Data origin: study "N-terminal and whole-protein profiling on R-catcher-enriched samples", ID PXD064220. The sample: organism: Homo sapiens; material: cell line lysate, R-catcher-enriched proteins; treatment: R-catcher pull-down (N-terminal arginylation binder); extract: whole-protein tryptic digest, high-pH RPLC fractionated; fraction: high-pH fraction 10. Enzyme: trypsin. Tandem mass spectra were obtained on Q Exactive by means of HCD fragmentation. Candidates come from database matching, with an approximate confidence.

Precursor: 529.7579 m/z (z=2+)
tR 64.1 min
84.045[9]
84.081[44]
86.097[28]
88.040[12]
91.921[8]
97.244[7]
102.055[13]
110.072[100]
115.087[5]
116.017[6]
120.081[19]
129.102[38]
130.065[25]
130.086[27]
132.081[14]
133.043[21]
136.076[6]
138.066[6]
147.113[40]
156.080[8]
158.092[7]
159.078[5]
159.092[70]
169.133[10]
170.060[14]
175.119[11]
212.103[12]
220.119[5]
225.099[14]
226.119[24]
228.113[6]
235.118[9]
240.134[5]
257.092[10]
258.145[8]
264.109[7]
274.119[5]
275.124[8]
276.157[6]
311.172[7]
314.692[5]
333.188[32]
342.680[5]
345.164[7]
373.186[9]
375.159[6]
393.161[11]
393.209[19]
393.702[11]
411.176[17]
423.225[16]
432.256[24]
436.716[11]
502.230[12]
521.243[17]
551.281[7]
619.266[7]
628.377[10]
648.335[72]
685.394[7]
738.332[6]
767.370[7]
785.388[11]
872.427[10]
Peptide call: WSHPQFEK
P(correct): 0.99
Not ruled out: none in contention
Formula: C50H67N13O13
Monoisotopic mass: 1057.4981 Da
Precursor mass error: +2.9 ppm
Cleavages seen: 7 of 7
Order taken from the database: none
Explained peaks: 110.07 = imm. H | 648.34 = y5 | 159.09 = imm. W | 84.08 = imm. K-NH3 | 147.11 = y1 | 129.10 = y1-H2O | 130.09 = y1-NH3 | 226.12 = int. PQ | 393.21 = y6²⁺ | 120.08 = imm. F | 521.24 = parent-NH3²⁺ | 411.18 = b3 | 423.23 = y3 | 225.10 = int. SH | 102.06 = imm. E | 502.23 = int. PQFE | 436.72 = y7²⁺ | 393.16 = b3-H2O | 785.39 = y6 | 872.43 = y7 | 373.19 = int. PQF | 84.05 = imm. E-H2O | 235.12 = int. HP | 258.15 = y2-H2O | 767.37 = y6-H2O | 551.28 = y4 | 619.27 = b5-NH3 | 276.16 = y2 | 274.12 = b2